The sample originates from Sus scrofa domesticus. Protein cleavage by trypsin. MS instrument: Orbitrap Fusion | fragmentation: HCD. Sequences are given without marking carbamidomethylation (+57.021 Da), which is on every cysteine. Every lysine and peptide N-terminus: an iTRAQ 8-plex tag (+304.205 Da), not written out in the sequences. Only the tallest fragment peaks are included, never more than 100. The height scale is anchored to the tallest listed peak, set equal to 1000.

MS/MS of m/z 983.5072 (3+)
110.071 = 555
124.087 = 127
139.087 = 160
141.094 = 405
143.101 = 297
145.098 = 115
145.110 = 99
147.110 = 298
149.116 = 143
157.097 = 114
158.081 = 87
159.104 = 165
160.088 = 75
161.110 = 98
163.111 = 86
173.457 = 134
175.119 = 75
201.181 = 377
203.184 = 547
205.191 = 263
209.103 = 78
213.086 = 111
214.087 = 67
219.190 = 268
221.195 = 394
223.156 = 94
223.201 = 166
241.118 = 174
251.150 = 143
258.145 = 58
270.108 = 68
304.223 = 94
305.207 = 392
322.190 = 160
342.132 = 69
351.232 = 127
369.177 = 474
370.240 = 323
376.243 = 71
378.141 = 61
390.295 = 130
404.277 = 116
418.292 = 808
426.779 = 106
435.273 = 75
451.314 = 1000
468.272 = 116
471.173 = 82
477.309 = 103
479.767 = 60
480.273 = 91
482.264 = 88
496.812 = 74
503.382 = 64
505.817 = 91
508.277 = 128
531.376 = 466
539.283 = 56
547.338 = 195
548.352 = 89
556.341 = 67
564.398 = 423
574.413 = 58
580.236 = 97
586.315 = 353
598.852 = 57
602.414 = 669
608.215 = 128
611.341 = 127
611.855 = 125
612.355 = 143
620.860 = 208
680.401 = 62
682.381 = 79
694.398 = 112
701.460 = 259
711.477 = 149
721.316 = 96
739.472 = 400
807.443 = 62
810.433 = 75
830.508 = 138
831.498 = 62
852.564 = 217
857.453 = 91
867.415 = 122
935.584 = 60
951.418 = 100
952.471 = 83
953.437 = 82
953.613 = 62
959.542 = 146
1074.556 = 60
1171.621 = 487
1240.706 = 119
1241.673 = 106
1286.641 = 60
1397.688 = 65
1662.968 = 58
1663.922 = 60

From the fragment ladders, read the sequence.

The precursor's neutral mass is 2947.500 Da, given m/z 983.5072 and charge 3+.

y-ion ladder, read starting at the C-terminus, from H2O plus a proton (19.018):
y1 451.314: +432.296 = K(+304.21)
y2 564.398: +113.084 = L/I
y3 701.460: +137.062 = H
y4 830.508: +129.048 = E
y5 959.542: +129.034 = E
y6 1074.556: +115.014 = D
y7 1171.621: +97.065 = P
y8 1286.641: +115.020 = D
Delta (MH+ - last y): 1661.87 = an open gap

In the b series, reading runs from the N-terminus and begins at a proton (1.007):
b1 418.292: +417.285 = L/I with the terminal +304.21
b2 531.376: +113.084 = L/I
b3 602.414: +71.038 = A
b4 739.472: +137.058 = H
b5 852.564: +113.092 = L/I
b6 953.613: +101.049 = T
b(n) 1240.706: +287.093 = an open gap

The complement of y 1286.641 lies 422.17 from b 1240.706: an open gap

From these steps alone: LLAHLT(287.093 Da)(422.17 Da)DPDEEHLK. L = Leu or Ile.

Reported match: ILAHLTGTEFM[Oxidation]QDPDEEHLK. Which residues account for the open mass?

287.093 Da is GTE, whose residues add up to 287.112.
422.17 Da is FM[Oxidation]Q, whose residues add up to 422.162.
Whole peptide: calculated 2947.521 Da, measured 2947.500.

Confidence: very strong
Matched peaks: 451.314 [y1]; 564.398 [y2]; 701.460 [y3]; 351.232 [y3++]; 830.508 [y4]; 959.542 [y5]; 480.273 [y5++]; 1074.556 [y6]; 1171.621 [y7]; 586.315 [y7++]; 1286.641 [y8]; 418.292 [b1]; 531.376 [b2]; 602.414 [b3]; 739.472 [b4]; 370.240 [b4++]; 852.564 [b5]; 426.779 [b5++]; 953.613 [b6]; 477.309 [b6++]; 505.817 [b7++]; 556.341 [b8++]; 1240.706 [b9]; 620.860 [b9++]; 694.398 [b10++]; 1397.688 [y9-NH3]; 935.584 [b6-H2O]; 496.812 [b7-H2O++]; 547.338 [b8-H2O++]; 611.855 [b9-H2O++]; 390.295 [a1]; 503.382 [a2]; 574.413 [a3]; 711.477 [a4]; 209.103 [internal AH]; 213.086 [internal DP]; 223.156 [internal HL-CO]; 251.150 [internal HL]; 471.173 [internal PDEE]; 721.316 [internal PDEEHL]; 110.071 [Imm-H]; 612.355 [b9-H2O++ isotope]